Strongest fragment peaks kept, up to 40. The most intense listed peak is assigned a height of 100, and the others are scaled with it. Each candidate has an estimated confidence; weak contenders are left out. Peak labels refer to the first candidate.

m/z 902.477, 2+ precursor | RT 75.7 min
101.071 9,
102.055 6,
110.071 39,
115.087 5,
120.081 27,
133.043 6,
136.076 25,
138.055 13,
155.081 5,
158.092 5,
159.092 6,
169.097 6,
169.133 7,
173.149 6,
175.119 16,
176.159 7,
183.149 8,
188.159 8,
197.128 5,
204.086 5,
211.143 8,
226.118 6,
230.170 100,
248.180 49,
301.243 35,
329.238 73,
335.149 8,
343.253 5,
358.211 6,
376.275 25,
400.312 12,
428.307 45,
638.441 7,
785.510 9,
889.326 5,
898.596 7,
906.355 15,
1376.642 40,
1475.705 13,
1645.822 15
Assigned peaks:
175.119 y1 +R
335.149 y2 +C[Carbamidomethyl]
906.355 y7
1376.642 y11
1475.705 y12 +V
329.238 b1 +[TMT6plex]-V
428.307 b2 +V
638.441 b4 +PL
785.510 b5 +F
898.596 b6 +L
158.092 y1-17
889.326 y7-17
301.243 a1
400.312 a2
169.133 internal VP-28
183.149 internal PL-28
197.128 internal VP
211.143 internal PL
226.118 internal PQ
358.211 internal PLF
101.071 imm. Q
102.055 imm. E
120.081 imm. F
133.043 imm. C(cam)
230.170 whole tag
Putative peptide: [TMT6plex]-VVPLFLPQC[Carbamidomethyl]GEC[Carbamidomethyl]R
Conf.: secure
PTMs: a TMT 6/10/11-plex tag on the N-terminus, carbamidomethylation on C9 and carbamidomethylation on C12; Formula: C77[13C]4H131N20[15N]O21S2; Matched intensity: 68%; Bond coverage: 7 of 12; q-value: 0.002; Source protein: Alcohol dehydrogenase 8b (LOC100702802, A0A669DET4); Residues: 125-137; Species: Oreochromis niloticus; Neutral mass: 1802.939 Da; Residues whose order the peaks leave open: P3-L4, P7-E11

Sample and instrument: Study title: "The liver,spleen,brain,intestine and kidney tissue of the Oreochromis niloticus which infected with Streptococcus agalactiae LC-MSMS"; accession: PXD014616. Sample source (organism): Oreochromis niloticus niloticus. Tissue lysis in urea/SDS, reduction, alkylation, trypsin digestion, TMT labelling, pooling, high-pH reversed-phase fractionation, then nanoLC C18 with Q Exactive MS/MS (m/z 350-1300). Recorded for this sample: fraction: 10. The digest was prepared with trypsin. Peptides were fragmented with HCD and the spectra were recorded on Q Exactive.